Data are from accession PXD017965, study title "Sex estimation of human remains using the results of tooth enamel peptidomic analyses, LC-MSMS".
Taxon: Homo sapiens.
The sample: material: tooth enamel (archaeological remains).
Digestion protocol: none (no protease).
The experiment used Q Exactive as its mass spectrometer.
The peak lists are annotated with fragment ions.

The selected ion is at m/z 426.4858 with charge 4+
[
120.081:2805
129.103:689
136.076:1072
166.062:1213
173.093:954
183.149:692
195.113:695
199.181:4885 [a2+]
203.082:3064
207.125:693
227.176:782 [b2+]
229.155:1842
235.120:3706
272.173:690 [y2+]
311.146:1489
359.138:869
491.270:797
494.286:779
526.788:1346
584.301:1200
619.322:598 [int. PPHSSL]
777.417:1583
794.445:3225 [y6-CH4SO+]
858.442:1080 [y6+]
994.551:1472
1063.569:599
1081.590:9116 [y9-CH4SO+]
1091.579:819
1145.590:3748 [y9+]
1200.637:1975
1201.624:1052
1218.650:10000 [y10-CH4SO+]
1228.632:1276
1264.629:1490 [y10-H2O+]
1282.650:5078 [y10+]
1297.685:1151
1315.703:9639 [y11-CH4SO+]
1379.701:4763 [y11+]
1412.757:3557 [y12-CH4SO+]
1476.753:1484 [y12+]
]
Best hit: LLPPHSSLPWM[Oxidation]RPR
Confidence: probable, 90%
PTMs: oxidation on M11 | Formula: C78H123N23O18S | Explained intensity: 64% | Bonds covered: 6 of 13 | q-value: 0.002 | Organism: Homo sapiens | Neutral mass: 1701.914 Da | Stretches of unproven order: S6-L8, P9-R12, P13-R14